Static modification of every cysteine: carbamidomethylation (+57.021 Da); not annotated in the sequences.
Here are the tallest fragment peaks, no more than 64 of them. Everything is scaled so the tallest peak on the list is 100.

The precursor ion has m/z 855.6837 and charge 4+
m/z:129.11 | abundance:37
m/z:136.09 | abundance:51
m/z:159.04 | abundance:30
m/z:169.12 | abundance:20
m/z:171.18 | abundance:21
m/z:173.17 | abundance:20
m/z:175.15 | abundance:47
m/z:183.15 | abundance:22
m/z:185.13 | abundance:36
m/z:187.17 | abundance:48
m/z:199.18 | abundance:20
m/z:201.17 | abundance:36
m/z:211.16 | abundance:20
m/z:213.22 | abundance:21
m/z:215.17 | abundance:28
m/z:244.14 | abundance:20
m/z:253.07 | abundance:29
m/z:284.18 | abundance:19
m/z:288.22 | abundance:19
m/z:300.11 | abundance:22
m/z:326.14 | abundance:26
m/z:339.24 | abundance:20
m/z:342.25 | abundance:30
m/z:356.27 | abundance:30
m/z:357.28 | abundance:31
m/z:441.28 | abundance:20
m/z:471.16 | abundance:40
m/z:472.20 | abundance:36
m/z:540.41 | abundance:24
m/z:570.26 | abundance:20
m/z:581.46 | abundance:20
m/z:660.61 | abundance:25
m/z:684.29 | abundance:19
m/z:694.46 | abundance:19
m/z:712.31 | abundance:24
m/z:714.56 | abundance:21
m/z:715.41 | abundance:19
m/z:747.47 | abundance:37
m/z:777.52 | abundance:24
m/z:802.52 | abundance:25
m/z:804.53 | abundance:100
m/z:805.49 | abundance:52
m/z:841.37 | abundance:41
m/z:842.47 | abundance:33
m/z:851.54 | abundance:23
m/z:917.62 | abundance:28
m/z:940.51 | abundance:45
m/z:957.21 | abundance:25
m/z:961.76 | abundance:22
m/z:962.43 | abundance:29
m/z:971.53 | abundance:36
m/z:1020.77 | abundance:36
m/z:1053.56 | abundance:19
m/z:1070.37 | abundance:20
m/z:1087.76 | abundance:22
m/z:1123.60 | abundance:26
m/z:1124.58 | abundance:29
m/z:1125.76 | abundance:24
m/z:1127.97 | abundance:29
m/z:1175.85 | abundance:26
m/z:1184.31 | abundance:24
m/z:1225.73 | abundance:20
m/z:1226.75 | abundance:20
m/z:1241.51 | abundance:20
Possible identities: {"AFHDAGIEVILDVVYNHTAEGNHLGPTINFR": "99%"}
Modifications: none | Monoisotopic mass: 3418.7058 Da | Backbone bonds with an ion: 15 of 30 | From protein: Glycogen debranching enzyme GlgX (glgX, A0QX62) | Position in protein: 271-301 | Taxon: Mycolicibacterium smegmatis | Precursor neutral mass: 3418.706 Da | Order taken from the database: A1-H3, A5-G6, V14-E20, G21-H23, P26-F30
Ions assigned: 136.09 is Imm-Y, 175.15 is y1, 201.17 is b2-H2O, 300.11 is b6 2+, 356.27 is b3, 471.16 is b4, 694.46 is b7-H2O, 712.31 is b7, 747.47 is y6, 804.53 is y7, 805.49 is y7 M+1, 841.37 is b8, 851.54 is parent-H2O 4+, 917.62 is y8, 940.51 is b9, 1020.77 is y18 2+, 1053.56 is b10, 1070.37 is y19 2+, 1127.97 is y20 2+, 1184.31 is y21 2+, 1225.73 is y11

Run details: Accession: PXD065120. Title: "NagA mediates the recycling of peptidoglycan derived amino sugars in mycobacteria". Source organism: Mycolicibacterium smegmatis. Cells grown in 7H9 to OD600 0.8, lysed by lysozyme, bead-beating and sonication; proteins run briefly on SDS-PAGE, in-gel trypsin digestion; nanoLC on Orbitrap Fusion, HCD, label-free. Sample details: material: whole cells; medium: Middlebrook 7H9; time: mid-exponential phase (OD600 0.8); genotype: wild type. Proteolysis: trypsin. The instrument in this experiment was Orbitrap Fusion. Fragment tolerance: 0.5 m/z.